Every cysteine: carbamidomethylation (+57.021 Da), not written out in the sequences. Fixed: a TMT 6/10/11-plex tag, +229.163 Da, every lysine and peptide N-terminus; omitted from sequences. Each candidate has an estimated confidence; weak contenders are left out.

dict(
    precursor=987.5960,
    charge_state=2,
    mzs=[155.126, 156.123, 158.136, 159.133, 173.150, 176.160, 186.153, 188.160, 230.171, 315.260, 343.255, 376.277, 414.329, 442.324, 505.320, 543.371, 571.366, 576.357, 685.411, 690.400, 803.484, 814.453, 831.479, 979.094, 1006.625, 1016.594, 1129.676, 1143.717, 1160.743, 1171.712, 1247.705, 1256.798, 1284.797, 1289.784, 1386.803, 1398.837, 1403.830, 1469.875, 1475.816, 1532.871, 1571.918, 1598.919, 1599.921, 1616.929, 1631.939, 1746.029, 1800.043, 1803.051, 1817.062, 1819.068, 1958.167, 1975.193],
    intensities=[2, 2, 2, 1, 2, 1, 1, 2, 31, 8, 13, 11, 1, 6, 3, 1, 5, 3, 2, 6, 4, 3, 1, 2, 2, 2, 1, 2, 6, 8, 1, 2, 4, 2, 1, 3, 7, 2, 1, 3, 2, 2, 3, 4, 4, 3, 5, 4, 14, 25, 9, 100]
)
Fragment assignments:
376.28 y1 +K
505.32 y2 +E
576.36 y3 +A
690.40 y4 +N
803.48 y5 +I
1160.74 y6 +K
1289.78 y7 +E
1403.83 y8 +N
1532.87 y9 +E
1631.94 y10 +V
343.26 b1 +I
442.32 b2 +V
571.37 b3 +E
685.41 b4 +N
814.45 b5 +E
1171.71 b6 +K
1284.80 b7 +I
1398.84 b8 +N
1469.88 b9 +A
1598.92 b10 +E
1143.72 y6-NH3
1386.80 y8-NH3
315.26 a1
414.33 a2
543.37 a3
1256.80 a7
979.09 precursor-NH3++
230.17 intact tag
1599.92 b10 M+1
Assignment: IVENEKINAEK (prob. 99%)
Mods: only the fixed ones; Calculated mass: 1973.1766 Da; Backbone bonds with an ion: 10 of 10; Protein: Protein dpy-30 homolog (DPY30, Q9C005); Measured neutral mass: 1973.177 Da

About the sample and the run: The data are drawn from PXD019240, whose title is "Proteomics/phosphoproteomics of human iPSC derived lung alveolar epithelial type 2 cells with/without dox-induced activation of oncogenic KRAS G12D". Sample source (organism): Homo sapiens. Sample details: strain: iPSC line with NKX2-1 GFP and SFTPC tdTomato reporters; material: iPSC-derived alveolar epithelial type 2 cells; genotype: doxycycline-inducible KRAS G12D in AAVS1; extract: whole proteome; tmt mix: doxycycline vs vehicle. Digested with trypsin. The data come from Q Exactive HF-X. Fragment m/z values are singly charged equivalents where a charge could be assigned, and as recorded otherwise.